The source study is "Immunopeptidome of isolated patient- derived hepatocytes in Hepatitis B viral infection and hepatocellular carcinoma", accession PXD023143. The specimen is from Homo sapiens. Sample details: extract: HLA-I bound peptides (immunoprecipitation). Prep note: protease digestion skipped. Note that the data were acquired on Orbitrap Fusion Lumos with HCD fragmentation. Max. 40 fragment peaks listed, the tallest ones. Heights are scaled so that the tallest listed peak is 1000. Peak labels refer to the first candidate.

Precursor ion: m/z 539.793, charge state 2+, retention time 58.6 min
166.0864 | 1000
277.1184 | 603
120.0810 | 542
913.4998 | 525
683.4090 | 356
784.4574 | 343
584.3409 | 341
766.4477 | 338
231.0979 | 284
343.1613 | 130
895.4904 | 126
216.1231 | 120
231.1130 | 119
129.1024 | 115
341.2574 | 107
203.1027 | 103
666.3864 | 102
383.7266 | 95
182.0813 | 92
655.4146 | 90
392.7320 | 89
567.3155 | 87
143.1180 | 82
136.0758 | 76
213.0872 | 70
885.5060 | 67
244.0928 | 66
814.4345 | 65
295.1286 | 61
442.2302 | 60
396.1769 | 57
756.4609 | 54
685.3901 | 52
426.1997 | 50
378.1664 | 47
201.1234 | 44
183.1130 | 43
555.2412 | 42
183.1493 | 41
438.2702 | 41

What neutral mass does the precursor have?
Mass (neutral) 1077.571 Da, computed as (m/z − 1.00728) × 2.

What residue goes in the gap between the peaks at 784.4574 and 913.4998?
The spacing comes out at 129.0424. That corresponds to glutamate (E), residue mass 129.0426.

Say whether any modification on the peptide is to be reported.
No, none to report.

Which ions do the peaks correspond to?
- 166.0864: y1+
- 295.1286: y2+
- 396.1769: y3+
- 341.2574: b3+
- 584.3409: b5+
- 683.4090: b6+
- 784.4574: b7+
- 392.7320: b7++
- 913.4998: b8+
- 277.1184: y2-H2O+
- 378.1664: y3-H2O+
- 438.2702: b4-NH3+
- 567.3155: b5-NH3+
- 666.3864: b6-NH3+
- 766.4477: b7-H2O+
- 383.7266: b7-H2O++
- 895.4904: b8-H2O+
- 655.4146: a6+
- 756.4609: a7+
- 885.5060: a8+
- 183.1130: int VT-H2O
- 201.1234: int VT
- 203.1027: int TE-CO
- 213.0872: int TE-H2O
- 231.0979: int TE
- 244.0928: int NE
- 343.1613: int VNE
- 442.2302: int VNEV
- 120.0810: imm(F)

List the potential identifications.
KLVNEVTEF
Confidence: very strong

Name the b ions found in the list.
b3, b5, b6, b7 and b8.